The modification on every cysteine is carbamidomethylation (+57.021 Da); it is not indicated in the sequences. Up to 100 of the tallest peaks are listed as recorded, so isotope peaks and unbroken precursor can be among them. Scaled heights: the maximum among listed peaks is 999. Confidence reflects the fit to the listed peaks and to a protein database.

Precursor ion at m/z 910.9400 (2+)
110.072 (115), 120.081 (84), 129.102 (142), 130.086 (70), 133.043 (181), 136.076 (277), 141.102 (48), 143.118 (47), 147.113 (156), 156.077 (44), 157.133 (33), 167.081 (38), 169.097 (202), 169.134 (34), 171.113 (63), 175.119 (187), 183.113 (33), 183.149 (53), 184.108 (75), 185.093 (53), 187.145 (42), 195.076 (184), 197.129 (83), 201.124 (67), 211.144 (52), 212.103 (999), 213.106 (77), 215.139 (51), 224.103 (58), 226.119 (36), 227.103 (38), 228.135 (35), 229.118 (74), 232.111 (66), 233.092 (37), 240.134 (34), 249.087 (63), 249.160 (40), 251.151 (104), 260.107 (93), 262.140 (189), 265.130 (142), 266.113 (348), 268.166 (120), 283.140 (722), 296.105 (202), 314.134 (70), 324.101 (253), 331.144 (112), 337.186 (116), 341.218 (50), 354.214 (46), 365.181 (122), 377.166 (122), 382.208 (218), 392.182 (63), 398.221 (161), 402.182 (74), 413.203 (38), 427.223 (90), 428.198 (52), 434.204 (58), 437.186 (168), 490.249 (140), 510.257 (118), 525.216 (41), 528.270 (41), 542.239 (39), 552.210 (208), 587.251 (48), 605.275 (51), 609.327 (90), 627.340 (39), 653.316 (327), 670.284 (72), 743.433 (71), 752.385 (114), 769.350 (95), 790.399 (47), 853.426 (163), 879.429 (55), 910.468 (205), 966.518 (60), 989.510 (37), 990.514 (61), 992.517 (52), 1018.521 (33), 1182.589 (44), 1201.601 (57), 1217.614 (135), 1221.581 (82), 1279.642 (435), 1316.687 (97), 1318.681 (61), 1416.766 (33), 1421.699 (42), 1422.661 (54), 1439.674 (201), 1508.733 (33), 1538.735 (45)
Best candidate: NPAVCPSELTVYLDDK
Confidence: high
Next best: none
Molecular formula: C79H125N19O28S; Mass error: -0.4 ppm; Share of listed intensity explained: 63%; Backbone bonds with an ion: 13 of 15; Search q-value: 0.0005; Measured neutral mass: 1819.865 Da; Order taken from the database: N1-P2, S7-E8
Fragment ions: 147.113 = y1 +K; 262.140 = y2 +D; 377.166 = y3 +D; 490.249 = y4 +L; 653.316 = y5 +Y; 752.385 = y6 +V; 853.426 = y7 +T; 966.518 = y8 +L; 1182.589 = y10 +SE; 1279.642 = y11 +P; 1439.674 = y12 +C; 1538.735 = y13 +V; 212.103 = b2 +NP; 283.140 = b3 +A; 382.208 = b4 +V; 542.239 = b5 +C; 129.102 = y1-H2O; 130.086 = y1-NH3; 195.076 = b2-NH3; 265.130 = b3-H2O; 266.113 = b3-NH3; 365.181 = b4-NH3; 525.216 = b5-NH3; 184.108 = a2; 354.214 = a4; 141.102 = PA-CO internal; 143.118 = AV-CO internal; 167.081 = PS-H2O internal; 169.097 = PA internal; 171.113 = AV internal; 183.113 = TV-H2O internal; 185.093 = PS internal; 187.145 = LT-CO internal; 197.129 = LT-H2O internal; 201.124 = TV internal; 215.139 = LT internal; 229.118 = LD internal; 232.111 = VC-CO internal; 260.107 = VC internal; 268.166 = PAV internal; 314.134 = PSE internal; 331.144 = AVC internal; 392.182 = YLD internal; 428.198 = PAVC internal; 528.270 = PSELT internal; 133.043 = C(cam) immonium; 136.076 = Y immonium; 213.106 = b2 isotope

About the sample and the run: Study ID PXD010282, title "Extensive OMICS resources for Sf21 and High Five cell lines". The study covers Spodoptera frugiperda and Trichoplusia ni. Experimental condition: strain: Sf21; material: cells; extract: tryptic peptides, high pH reversed-phase prefractionated; method: MaxQuant Andromeda peak list, HCD FTMS. Digestion: trypsin. The software merged each recognised isotope cluster into one peak at charge 1.